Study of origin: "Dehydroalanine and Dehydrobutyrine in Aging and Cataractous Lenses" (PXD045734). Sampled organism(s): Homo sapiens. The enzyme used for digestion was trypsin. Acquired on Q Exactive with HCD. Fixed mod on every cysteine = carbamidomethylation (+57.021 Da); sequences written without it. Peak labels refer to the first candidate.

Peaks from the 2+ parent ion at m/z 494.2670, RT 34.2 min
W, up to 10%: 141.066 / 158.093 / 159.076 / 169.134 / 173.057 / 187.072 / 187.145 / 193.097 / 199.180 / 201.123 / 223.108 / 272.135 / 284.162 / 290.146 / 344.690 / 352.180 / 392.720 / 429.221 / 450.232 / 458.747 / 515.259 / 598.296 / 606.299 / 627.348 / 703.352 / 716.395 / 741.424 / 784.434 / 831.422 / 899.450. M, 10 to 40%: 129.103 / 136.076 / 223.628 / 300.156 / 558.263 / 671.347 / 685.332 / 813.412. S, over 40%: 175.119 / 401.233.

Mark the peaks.
175.119: y1 | 290.146: y2 | 344.690: y5²⁺ | 401.233: y6²⁺ | 458.747: y7²⁺ | 187.072: b2 | 300.156: b3 | 813.412: b7 | 158.093: y1-NH3 | 272.135: y2-H2O | 429.221: y3-NH3 | 558.263: y4-NH3 | 671.347: y5-NH3 | 784.434: y6-NH3 | 392.720: y6-NH3²⁺ | 450.232: y7-NH3²⁺ | 159.076: a2

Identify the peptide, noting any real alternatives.
- ADLIERDR: 99%

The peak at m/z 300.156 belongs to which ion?
mz=300.156; ion=b3; description=the first 3 residues (ADL), charge 1+